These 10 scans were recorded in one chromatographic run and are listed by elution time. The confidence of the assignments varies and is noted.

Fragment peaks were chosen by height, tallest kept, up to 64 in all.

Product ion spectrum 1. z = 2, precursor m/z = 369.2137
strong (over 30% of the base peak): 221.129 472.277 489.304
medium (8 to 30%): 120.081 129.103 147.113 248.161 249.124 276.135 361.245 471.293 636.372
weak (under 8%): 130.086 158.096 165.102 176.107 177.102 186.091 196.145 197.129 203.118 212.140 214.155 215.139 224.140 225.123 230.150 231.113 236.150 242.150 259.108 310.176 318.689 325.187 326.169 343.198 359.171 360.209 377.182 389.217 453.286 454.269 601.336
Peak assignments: imm. F at 120.081, y1-H2O at 129.103, y1-NH3 at 130.086, y1 at 147.113, int IT-H2O at 197.129, int QI-CO at 214.155, int IT at 215.139, a2 at 221.129, y2-H2O at 230.150, b2-H2O at 231.113, y4-H2O^2 at 236.150, int QI at 242.150, y2 at 248.161, b2 at 249.124, int FQ at 276.135, y5-NH3^2 at 310.176, y5^2 at 318.689, int QIT-H2O at 325.187, int QIT at 343.198, b3-H2O at 359.171, precursor-H2O^2 at 360.209, y3 at 361.245, b3 at 377.182, int FQI at 389.217, y4-H2O at 471.293, y4-NH3 at 472.277, y4 at 489.304, y5 at 636.372
Candidate: TFQITK
Conf.: 0.50
Competing matches: TFQLTK 0.50
Leucine and isoleucine cannot be told apart here.

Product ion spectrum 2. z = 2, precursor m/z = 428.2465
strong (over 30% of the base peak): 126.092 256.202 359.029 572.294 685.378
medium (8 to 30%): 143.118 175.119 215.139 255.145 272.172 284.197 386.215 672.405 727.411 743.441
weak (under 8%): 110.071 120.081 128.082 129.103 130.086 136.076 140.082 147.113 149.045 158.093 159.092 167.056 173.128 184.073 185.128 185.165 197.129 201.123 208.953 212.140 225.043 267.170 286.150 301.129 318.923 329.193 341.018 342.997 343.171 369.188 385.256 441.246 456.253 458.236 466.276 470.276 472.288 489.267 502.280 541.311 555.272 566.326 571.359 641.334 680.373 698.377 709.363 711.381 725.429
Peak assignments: a1 at 143.118, y1-NH3 at 158.093, imm. W at 159.092, y1 at 175.119, y2-NH3 at 255.145, a2 at 256.202, b2-NH3 at 267.170, y2 at 272.172, b2 at 284.197, int WN at 301.129, y3-NH3 at 369.188, y3 at 386.215, b3 at 470.276, y4-NH3 at 555.272, y4 at 572.294, y5 at 685.378
Candidate: (ac)-KLWNPR
Conf.: 0.98
Calculated mass: 854.4763 Da
Order not shown by the fragments: none

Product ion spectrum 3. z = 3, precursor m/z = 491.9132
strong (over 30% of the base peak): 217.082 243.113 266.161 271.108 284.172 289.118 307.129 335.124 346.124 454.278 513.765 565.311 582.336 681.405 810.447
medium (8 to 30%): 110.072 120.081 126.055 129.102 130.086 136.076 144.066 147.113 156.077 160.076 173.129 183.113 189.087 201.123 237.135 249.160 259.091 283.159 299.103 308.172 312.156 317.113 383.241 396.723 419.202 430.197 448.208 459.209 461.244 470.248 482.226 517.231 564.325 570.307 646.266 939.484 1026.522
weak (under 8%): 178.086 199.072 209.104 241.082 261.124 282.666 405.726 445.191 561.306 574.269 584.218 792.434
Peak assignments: imm. H at 110.072, y1-H2O at 129.102, y1-NH3 at 130.086, imm. Y at 136.076, a1 at 144.066, y1 at 147.113, int LS-CO at 173.129, int LS-H2O at 183.113, int SE-CO at 189.087, int SE-H2O at 199.072, int LS at 201.123, int SE at 217.082, int VH at 237.135, int EE-H2O at 241.082, int EE at 259.091, y2-H2O at 266.161, y5-NH3^2 at 283.159, y2 at 284.172, a2 at 307.129, int AVH at 308.172, b2-H2O at 317.113, b2 at 335.124, int SEE at 346.124, y3 at 383.241, y7-H2O^2 at 396.723, y7^2 at 405.726, b3-H2O at 430.197, int SEEV at 445.191, b3 at 448.208, y4 at 454.278, int LSEE at 459.209, y8-H2O^2 at 461.244, y8^2 at 470.248, y9^2 at 513.765, b4-H2O at 517.231, y10-H2O^2 at 561.306, y5-NH3 at 565.311, y10^2 at 570.307, y5 at 582.336, b5-H2O at 646.266, y6 at 681.405, y7-H2O at 792.434, y7 at 810.447, y8 at 939.484, y9 at 1026.522
Candidate: (ac)-EYLSEEVQAVHK
Conf.: 0.99
Calculated mass: 1472.7147 Da
Order not shown by the fragments: E1-Y2

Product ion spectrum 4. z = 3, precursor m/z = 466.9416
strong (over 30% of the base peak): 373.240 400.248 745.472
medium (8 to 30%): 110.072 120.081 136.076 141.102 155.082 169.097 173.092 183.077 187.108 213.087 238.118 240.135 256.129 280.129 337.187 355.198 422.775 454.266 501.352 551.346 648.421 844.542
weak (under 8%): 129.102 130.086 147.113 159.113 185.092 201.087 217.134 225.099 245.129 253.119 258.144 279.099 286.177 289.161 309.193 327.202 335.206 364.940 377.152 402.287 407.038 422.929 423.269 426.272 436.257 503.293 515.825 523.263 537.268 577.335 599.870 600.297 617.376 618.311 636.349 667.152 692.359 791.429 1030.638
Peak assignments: imm. F at 120.081, y1-H2O at 129.102, y1-NH3 at 130.086, int AP-CO at 141.102, y1 at 147.113, int SV-CO at 159.113, int AP at 169.097, a2 at 173.092, b2-H2O at 183.077, int SV at 187.108, b2 at 201.087, int PF-CO at 217.134, int PAS-H2O at 238.118, int APA at 240.135, int PF at 245.129, int PAS at 256.129, int ASV at 258.144, b3-H2O at 280.129, int SVV at 286.177, int PASV at 355.198, y6^2 at 373.240, y11^3 at 400.248, y3 at 402.287, y7^2 at 422.775, int PASVV at 454.266, y4 at 501.352, y9^2 at 515.825, b6-H2O at 537.268, y10^2 at 551.346, y11^2 at 599.870, y5 at 648.421, y6 at 745.472, y7 at 844.542, y9 at 1030.638
Candidate: EAPASVVPFVRVK
Conf.: 0.99
Calculated mass: 1397.8031 Da
Order not shown by the fragments: E1-A2, S5-V6, R11-V12

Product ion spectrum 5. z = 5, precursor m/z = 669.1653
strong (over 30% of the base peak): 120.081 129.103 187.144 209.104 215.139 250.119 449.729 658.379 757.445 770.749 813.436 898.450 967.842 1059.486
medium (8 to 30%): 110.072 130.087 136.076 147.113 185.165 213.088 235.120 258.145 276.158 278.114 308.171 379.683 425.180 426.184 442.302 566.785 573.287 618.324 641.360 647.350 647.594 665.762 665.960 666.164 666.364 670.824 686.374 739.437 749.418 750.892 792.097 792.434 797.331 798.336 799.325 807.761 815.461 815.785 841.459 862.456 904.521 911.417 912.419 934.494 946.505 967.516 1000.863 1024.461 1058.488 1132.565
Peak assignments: imm. H at 110.072, imm. F at 120.081, y1-H2O at 129.103, y1-NH3 at 130.087, y1 at 147.113, int TI-CO at 187.144, int PD at 213.088, int TI at 215.139, int PH at 235.120, y2-H2O at 258.145, y2 at 276.158, b4 at 442.302, y8^2 at 449.729, y10^2 at 566.785, y5 at 573.287, b6 at 658.379, precursor-NH3^5 at 665.762, precursor-NH3^5 M+1 at 665.960, precursor-NH3^5 M+2 at 666.164, precursor-NH3^5 M+3 at 666.364, y6 at 686.374, b7-H2O at 739.437, b7 at 757.445, y20^3 at 770.749, y21^3 at 813.436, b21^3 at 815.461, y22^3 at 862.456, y8 at 898.450, b8 at 904.521, y25^3 at 967.516, y25^3 M+1 at 967.842, y10 at 1132.565
Candidate: KTIVTDVFQGSM(ox)RIFTKKLPHPDLPAEEK
Conf.: 0.90
Calculated mass: 3340.7853 Da
Order not shown by the fragments: K1-V4, T5-D6, G10-L19, P20-H21, P22-D23, P25-E27

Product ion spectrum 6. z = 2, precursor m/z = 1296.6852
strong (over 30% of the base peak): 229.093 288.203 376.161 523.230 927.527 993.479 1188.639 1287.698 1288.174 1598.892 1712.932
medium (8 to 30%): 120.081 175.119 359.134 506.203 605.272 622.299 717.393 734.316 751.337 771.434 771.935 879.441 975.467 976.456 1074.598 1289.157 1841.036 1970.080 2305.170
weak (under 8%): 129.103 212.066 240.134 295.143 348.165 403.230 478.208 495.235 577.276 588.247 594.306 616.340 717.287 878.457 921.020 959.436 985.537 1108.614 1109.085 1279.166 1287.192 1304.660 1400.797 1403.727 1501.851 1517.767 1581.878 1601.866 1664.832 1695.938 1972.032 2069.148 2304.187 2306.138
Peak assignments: imm. F at 120.081, y1 at 175.119, b2-NH3 at 212.066, b2 at 229.093, y2 at 288.203, int FF at 295.143, a3 at 348.165, b3-NH3 at 359.134, b3 at 376.161, y3 at 403.230, a4 at 495.235, b4-NH3 at 506.203, b4 at 523.230, a5 at 594.306, b5-NH3 at 605.272, y5 at 616.340, b5 at 622.299, y6 at 717.393, b6-NH3 at 734.316, b6 at 751.337, b7 at 879.441, y16^2 at 921.020, y8 at 927.527, b8-H2O at 975.467, b8-NH3 at 976.456, y17^2 at 985.537, b8 at 993.479, y9 at 1074.598, y19^2 at 1108.614, y10 at 1188.639, precursor-H2O^2 at 1287.192, y11 at 1287.698, b11 at 1304.660, y12 at 1400.797, b12 at 1403.727, y13 at 1501.851, b13 at 1517.767, y14-NH3 at 1581.878, y14 at 1598.892, b14 at 1664.832, y15-NH3 at 1695.938, y15 at 1712.932, y16 at 1841.036, y17 at 1970.080, y18 at 2069.148, b20 at 2304.187
Candidate: NNFFVEKNPTIVNFPITNVDLR with an M+1 precursor
Conf.: 0.90
Calculated mass: 2590.3544 Da
Order not shown by the fragments: P15-I16, N18-V19

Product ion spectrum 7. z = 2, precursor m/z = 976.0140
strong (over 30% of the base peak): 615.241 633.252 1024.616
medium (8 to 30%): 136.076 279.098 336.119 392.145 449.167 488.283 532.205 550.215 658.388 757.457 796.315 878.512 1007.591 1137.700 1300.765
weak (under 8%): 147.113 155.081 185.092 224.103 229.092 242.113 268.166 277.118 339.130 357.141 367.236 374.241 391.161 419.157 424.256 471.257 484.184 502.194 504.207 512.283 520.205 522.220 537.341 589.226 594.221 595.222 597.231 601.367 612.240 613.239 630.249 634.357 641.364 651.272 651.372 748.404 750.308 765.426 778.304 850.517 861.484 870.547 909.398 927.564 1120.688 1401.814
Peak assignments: imm. Y at 136.076, y1 at 147.113, int PG at 155.081, int NN at 229.092, int LPG at 268.166, b2 at 277.118, int YD at 279.098, int YDG at 336.119, int PGIV at 367.236, y3 at 374.241, b3 at 392.145, int PGIVG at 424.256, b4 at 449.167, y4-NH3 at 471.257, y4 at 488.283, a5 at 522.220, b5-H2O at 532.205, int PGIVGL at 537.341, b5 at 550.215, y5 at 601.367, b6-H2O at 633.252, y6-NH3 at 641.364, y6 at 658.388, y7 at 757.457, b7-H2O at 796.315, y8 at 870.547, b8-H2O at 909.398, y9 at 927.564, y10-NH3 at 1007.591, y10 at 1024.616, y11 at 1137.700, y12 at 1300.765, y13 at 1401.814
Candidate: (ac)-AYDGTTYLPGIVGLNNIK
Conf.: 0.99
Calculated mass: 1950.0098 Da
Order not shown by the fragments: A1-Y2, N16-I17

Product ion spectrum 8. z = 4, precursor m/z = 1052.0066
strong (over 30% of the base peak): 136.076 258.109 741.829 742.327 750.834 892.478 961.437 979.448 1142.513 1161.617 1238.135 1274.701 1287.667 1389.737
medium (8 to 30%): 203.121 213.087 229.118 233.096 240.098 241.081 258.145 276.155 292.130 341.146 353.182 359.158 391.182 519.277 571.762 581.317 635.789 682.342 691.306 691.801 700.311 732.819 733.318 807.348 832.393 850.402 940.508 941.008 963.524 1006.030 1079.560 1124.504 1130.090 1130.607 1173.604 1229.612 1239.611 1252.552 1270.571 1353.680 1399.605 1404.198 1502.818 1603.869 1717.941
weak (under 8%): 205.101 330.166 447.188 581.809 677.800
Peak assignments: imm. Y at 136.076, int TM-CO at 205.101, int VE at 229.118, int TM at 233.096, b2-H2O at 240.098, b2-NH3 at 241.081, b2 at 258.109, y2-H2O at 258.145, y2 at 276.155, int YQ at 292.130, int TLD at 330.166, int QET-H2O at 341.146, b3-H2O at 353.182, int QET at 359.158, y3 at 391.182, int MVES at 447.188, y4 at 519.277, b9^2 at 571.762, y10^2 at 581.317, b10^2 at 635.789, y5 at 682.342, b11-H2O^2 at 691.306, b11-NH3^2 at 691.801, b11^2 at 700.311, b12-H2O^2 at 741.829, b12-NH3^2 at 742.327, b12^2 at 750.834, b13-H2O^2 at 807.348, b7-H2O at 832.393, b7 at 850.402, y7 at 892.478, y16^2 at 940.508, y16^2 M+1 at 941.008, b8-H2O at 961.437, y8 at 963.524, b8 at 979.448, y17^2 at 1006.030, y18^2 at 1079.560, b9-H2O at 1124.504, y19^2 at 1130.090, b9 at 1142.513, y10 at 1161.617, y20^2 at 1173.604, y21-NH3^2 at 1229.612, y21^2 at 1238.135, b10-H2O at 1252.552, b10 at 1270.571, y11 at 1274.701, y22^2 at 1287.667, y12 at 1389.737, b11 at 1399.605, y13 at 1502.818, y14 at 1603.869
Candidate: EQLLHNDEYQETMVESTFMYLTLDLPTAPLYKDEK
Conf.: 0.99
Calculated mass: 4203.9908 Da
Order not shown by the fragments: E1-Q2, L3-D7, Y20-L21, P26-T27, P29-L30, E34-K35

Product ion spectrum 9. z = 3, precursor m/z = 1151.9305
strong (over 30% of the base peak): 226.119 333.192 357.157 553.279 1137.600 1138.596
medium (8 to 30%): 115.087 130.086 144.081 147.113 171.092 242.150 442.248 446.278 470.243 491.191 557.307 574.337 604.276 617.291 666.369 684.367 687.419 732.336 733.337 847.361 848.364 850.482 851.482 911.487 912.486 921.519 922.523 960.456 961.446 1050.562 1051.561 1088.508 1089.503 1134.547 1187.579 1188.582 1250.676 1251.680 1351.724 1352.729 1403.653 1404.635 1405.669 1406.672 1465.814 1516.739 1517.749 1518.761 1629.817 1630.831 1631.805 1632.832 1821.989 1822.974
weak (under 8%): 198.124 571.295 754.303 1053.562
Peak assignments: y1-NH3 at 130.086, y1 at 147.113, y2 at 333.192, y3 at 446.278, y4-NH3 at 557.307, y4 at 574.337, y5 at 687.419, y6 at 850.482, y7 at 921.519, y7 M+1 at 922.523, y8 at 1050.562, y9 at 1137.600, y9 M+1 at 1138.596, y10 at 1250.676, y10 M+1 at 1251.680, y11 at 1351.724, y11 M+1 at 1352.729
Candidate: WYELQDLQVTDILPQM(ox)ITLSEAYIQIWK
Conf.: 0.90
Calculated mass: 3452.7578 Da
Order not shown by the fragments: W1-I17

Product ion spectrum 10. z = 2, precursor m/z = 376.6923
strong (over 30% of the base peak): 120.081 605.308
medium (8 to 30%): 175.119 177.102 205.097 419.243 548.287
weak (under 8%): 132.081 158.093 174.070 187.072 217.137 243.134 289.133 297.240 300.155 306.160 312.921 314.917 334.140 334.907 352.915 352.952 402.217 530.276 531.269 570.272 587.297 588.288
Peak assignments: imm. F at 120.081, y1-NH3 at 158.093, y1 at 175.119, a2 at 177.102, int GE at 187.072, b2 at 205.097, int EL at 243.134, y2-NH3 at 289.133, int GEL at 300.155, y2 at 306.160, b3 at 334.140, y3-NH3 at 402.217, y3 at 419.243, y4-H2O at 530.276, y4 at 548.287, y5-H2O at 587.297, y5-NH3 at 588.288, y5 at 605.308
Candidate: FGELMR
Conf.: 0.99
Calculated mass: 751.3687 Da
Order not shown by the fragments: none

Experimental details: Organism(s): Homo sapiens. Protease for the digest: trypsin. How were the ions fragmented? By HCD.